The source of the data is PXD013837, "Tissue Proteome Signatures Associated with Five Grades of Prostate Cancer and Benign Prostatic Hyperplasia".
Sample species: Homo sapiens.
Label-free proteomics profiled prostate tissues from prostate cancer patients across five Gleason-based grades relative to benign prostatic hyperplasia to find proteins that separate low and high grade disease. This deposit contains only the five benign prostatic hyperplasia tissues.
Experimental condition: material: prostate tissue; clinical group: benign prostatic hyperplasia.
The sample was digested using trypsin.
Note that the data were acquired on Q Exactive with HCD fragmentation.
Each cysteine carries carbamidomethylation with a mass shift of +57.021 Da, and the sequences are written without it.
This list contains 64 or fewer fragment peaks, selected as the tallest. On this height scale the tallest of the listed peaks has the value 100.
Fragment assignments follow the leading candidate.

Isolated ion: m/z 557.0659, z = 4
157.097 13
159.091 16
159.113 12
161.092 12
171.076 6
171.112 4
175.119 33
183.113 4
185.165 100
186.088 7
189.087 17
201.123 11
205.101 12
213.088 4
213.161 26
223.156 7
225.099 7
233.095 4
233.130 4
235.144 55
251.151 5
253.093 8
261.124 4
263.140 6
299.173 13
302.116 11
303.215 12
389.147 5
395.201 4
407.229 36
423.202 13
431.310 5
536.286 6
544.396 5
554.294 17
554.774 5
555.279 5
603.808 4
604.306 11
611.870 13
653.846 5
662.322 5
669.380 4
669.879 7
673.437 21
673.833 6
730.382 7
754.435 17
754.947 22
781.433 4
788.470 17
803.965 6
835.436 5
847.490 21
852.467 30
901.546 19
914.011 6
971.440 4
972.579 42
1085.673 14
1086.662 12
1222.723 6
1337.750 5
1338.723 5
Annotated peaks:
ion	m/z
a2	185.165
y8	972.579
y1	175.119
b2	213.161
y15++	847.490
y5	673.437
y7	901.546
y13++	754.435
int. ST	189.087
y6	788.470
y9	1085.673
y10++	611.870
int. GIDH	423.202
int. VG	157.097
int. TM-CO	205.101
int. ST-CO	161.092
y2	303.215
int. IS	201.123
int. DH	253.093
int. DH-CO	225.099
int. HL-CO	223.156
int. ST-H2O	171.076
y14++	803.965
y10	1222.723
y4	544.396
y3	431.310
y11	1337.750
int. HL	251.151
b13-H2O++	653.846
int. IS-H2O	183.113
y11++	669.380
int. TM	233.095
int. GI	171.112
Sequences that fit:
1. VISTMSVGIDHLALDEIKKR (99%)
Mods: none
Elemental formula: C97H169N27O30S
Mass error: +4.3 ppm
Cleavages seen: 15 of 19
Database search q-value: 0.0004
Protein: Glyoxylate reductase/hydroxypyruvate reductase (GRHPR, Q9UBQ7)
Protein's organism: Homo sapiens
Measured neutral mass: 2224.234 Da
Residues the ladder does not order: V1-I2, S3-M5, G8-I9